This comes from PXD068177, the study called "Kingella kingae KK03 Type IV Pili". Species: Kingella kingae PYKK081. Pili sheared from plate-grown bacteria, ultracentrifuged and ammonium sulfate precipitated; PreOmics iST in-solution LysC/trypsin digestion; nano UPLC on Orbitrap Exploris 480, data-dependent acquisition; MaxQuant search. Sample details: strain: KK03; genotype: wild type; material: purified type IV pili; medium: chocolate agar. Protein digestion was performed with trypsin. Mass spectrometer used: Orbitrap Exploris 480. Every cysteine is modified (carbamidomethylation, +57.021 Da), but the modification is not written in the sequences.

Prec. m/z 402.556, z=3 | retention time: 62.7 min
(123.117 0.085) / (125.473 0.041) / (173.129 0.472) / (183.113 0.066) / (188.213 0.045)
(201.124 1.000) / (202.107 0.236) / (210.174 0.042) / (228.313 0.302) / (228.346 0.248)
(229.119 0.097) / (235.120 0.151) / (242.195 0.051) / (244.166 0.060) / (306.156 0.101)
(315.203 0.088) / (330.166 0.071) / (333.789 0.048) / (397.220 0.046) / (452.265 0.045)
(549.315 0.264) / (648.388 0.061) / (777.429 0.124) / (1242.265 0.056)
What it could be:
1. DLSLEVPHAPK 99%
Modifications: none
Calculated monoisotopic mass: 1204.6452 Da
Share of listed intensity explained: 54%
Bond coverage: 7 of 10
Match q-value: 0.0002
Source protein: Protein-export protein SecB (secB, A0AAX2J1Y1)
Location: 25-35
Taxon: Kingella kingae
Order not fixed by the main ion series: D1-L2, S3-L4, P10-K11
Explained peaks:
ion	m/z
a2	201.124
b2	229.119
int. PH	235.120
y2	244.166
int. PHA	306.156
y3	315.203
int. SLE	330.166
y4	452.265
y5	549.315
y6	648.388
y7	777.429